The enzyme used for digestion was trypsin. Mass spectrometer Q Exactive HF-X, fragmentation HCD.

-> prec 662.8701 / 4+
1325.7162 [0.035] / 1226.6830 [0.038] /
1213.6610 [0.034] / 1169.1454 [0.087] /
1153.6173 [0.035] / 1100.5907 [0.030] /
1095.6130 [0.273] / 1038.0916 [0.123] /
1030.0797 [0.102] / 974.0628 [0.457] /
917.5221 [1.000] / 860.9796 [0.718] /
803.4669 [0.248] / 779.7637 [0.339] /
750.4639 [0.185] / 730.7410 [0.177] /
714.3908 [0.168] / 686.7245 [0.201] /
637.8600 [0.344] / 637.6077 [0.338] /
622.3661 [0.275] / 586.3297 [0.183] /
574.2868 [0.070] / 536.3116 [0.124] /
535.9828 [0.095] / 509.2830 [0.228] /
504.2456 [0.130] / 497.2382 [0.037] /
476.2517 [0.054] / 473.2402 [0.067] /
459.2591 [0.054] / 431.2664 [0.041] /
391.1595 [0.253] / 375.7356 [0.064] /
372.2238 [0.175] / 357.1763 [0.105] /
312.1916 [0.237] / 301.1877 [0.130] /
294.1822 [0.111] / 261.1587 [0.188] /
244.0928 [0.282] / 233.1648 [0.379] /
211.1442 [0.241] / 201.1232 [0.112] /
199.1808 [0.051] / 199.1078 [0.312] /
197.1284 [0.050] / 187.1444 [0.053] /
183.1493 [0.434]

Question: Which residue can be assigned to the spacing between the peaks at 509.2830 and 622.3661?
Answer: The gap comes to 113.0831. The residue that fits is leucine or isoleucine (L/I), residue mass 113.0841.

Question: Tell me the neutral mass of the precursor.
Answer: 2647.451 Da, calculated as (m/z − 1.00728) × 4.

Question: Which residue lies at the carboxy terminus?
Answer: K, that is, lysine.

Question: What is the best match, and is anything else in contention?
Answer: TPLFDQIIDMLRVEQVKIHAGPK
Match confidence: almost certain

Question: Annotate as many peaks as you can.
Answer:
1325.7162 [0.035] ? / 1226.6830 [0.038] ? /
1213.6610 [0.034] ? / 1169.1454 [0.087] y20 2+ /
1153.6173 [0.035] ? / 1100.5907 [0.030] ? /
1095.6130 [0.273] y19 2+ / 1038.0916 [0.123] y18 2+ /
1030.0797 [0.102] ? / 974.0628 [0.457] y17 2+ /
917.5221 [1.000] y16 2+ / 860.9796 [0.718] y15 2+ /
803.4669 [0.248] y14 2+ / 779.7637 [0.339] y20 3+ /
750.4639 [0.185] y7 / 730.7410 [0.177] y19 3+ /
714.3908 [0.168] ? / 686.7245 [0.201] ? /
637.8600 [0.344] y22 4+ M+1 / 637.6077 [0.338] y22 4+ /
622.3661 [0.275] y6 / 586.3297 [0.183] ? /
574.2868 [0.070] b5 / 536.3116 [0.124] ? /
535.9828 [0.095] y14 3+ / 509.2830 [0.228] y5 /
504.2456 [0.130] int(LFDQ) / 497.2382 [0.037] ? /
476.2517 [0.054] ? / 473.2402 [0.067] int(PLFD) /
459.2591 [0.054] b4 / 431.2664 [0.041] a4 /
391.1595 [0.253] int(FDQ) / 375.7356 [0.064] y7 2+ /
372.2238 [0.175] y4 / 357.1763 [0.105] int(DQI) /
312.1916 [0.237] b3 / 301.1877 [0.130] y3 /
294.1822 [0.111] b3-H2O / 261.1587 [0.188] int(LF) /
244.0928 [0.282] int(DQ) / 233.1648 [0.379] int(LF-CO) /
211.1442 [0.241] int(PL) / 201.1232 [0.112] ? /
199.1808 [0.051] ? / 199.1078 [0.312] b2 /
197.1284 [0.050] ? / 187.1444 [0.053] ? /
183.1493 [0.434] int(PL-CO)